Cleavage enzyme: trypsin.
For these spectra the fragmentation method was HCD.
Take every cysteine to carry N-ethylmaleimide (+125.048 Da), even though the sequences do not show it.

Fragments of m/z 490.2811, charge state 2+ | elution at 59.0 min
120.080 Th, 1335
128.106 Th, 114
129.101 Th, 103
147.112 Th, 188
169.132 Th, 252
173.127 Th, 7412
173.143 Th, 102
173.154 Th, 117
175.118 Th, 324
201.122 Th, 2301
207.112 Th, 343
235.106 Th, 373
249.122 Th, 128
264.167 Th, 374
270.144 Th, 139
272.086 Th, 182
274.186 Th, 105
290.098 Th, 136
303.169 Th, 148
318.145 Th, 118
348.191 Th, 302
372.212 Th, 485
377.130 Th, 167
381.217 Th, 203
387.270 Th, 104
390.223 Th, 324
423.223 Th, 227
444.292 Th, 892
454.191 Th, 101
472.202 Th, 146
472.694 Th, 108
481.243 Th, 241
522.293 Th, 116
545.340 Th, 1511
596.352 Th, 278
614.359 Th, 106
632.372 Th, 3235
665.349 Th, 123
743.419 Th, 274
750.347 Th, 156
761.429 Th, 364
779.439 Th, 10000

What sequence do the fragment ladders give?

The precursor at m/z 490.2811, charge 2+, has a neutral mass of 978.548 Da.

The y series is read from the C-terminus and starts from water plus a proton (19.018):
y1 175.118: +156.100 = R
y2 274.186: +99.068 = V
y3 387.270: +113.084 = L/I
y4 444.292: +57.022 = G
y5 545.340: +101.048 = T
y6 632.372: +87.032 = S
y7 779.439: +147.067 = F
Intact peptide (MH+) less the final y ion: 200.12 = a mass that would fit L/I + S, or T + V

b series, reading in from the N-terminus, initial value a proton (1.007):
b2 201.122: +200.115 = a mass that would fit L/I + S, or T + V
b3 348.191: +147.069 = F

These steps get as far as <200.115>FSTGLVR, leaving the gaps open. I and L are not distinguished.

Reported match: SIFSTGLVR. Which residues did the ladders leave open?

200.115 Da is SI, whose residues add up to 200.116.
Total: 978.550 Da calculated, 978.548 Da from the precursor.

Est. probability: 0.99
Peak assignments: 120.080 = Imm-F | 173.127 = a(2)+ | 175.118 = y(1)+ | 201.122 = b(2)+ | 207.112 = internal FS-CO | 235.106 = internal FS | 264.167 = y(5)-H2O++ | 274.186 = y(2)+ | 348.191 = b(3)+ | 381.217 = y(7)-H2O++ | 387.270 = y(3)+ | 390.223 = y(7)++ | 444.292 = y(4)+ | 545.340 = y(5)+ | 614.359 = y(6)-H2O+ | 632.372 = y(6)+ | 761.429 = y(7)-H2O+ | 779.439 = y(7)+